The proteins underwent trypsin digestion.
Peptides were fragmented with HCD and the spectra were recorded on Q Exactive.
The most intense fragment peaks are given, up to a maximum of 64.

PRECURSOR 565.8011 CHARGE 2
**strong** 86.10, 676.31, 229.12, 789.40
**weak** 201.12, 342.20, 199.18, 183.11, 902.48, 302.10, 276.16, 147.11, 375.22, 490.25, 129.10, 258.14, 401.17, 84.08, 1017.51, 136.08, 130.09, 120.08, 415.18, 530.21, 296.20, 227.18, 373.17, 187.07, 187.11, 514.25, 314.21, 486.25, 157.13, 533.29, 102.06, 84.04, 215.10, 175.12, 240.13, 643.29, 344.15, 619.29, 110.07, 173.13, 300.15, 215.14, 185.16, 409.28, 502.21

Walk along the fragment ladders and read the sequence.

The precursor, m/z 565.8011 with charge state 2+, has neutral mass 1129.588 Da.

y series, C-terminal residue first, counted from water plus a proton (19.018):
y1 147.11: +128.09 = K
y2 276.16: +129.05 = E
y3 375.22: +99.06 = V
y4 490.25: +115.03 = D
y5 619.29: +129.04 = E
y6 676.31: +57.02 = G
y7 789.40: +113.09 = L/I
y8 902.48: +113.08 = L/I
y9 1017.51: +115.03 = D
Interval from the last y ion to the full peptide (MH+): 113.08 = L/I

b series (read from the N-terminus; start 1.007, a proton):
b2 229.12: +228.11 = a gap (could be D + L/I, or E + V, or M + P, in either order)
b3 342.20: +113.08 = L/I

The assignment is LDIIGEDVEK, and calculation gives its mass as 1129.587 Da. The ladders do not distinguish L from I.

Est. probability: 99%
Peak identities:
86.10 immonium L/I
676.31 y6
229.12 b2
789.40 y7
201.12 a2
342.20 b3
199.18 int. II-CO
902.48 y8
302.10 int. GED
276.16 y2
147.11 y1
375.22 y3
490.25 y4
129.10 y1-H2O
258.14 y2-H2O
401.17 int. GEDV
84.08 immonium K-NH3
1017.51 y9
130.09 y1-NH3
415.18 int. IGED
227.18 int. II
187.07 int. GE
187.11 int. DV-CO
314.21 a3
102.06 immonium E
84.04 immonium E-H2O
215.10 int. DV
344.15 int. EDV
619.29 y5
300.15 int. IGE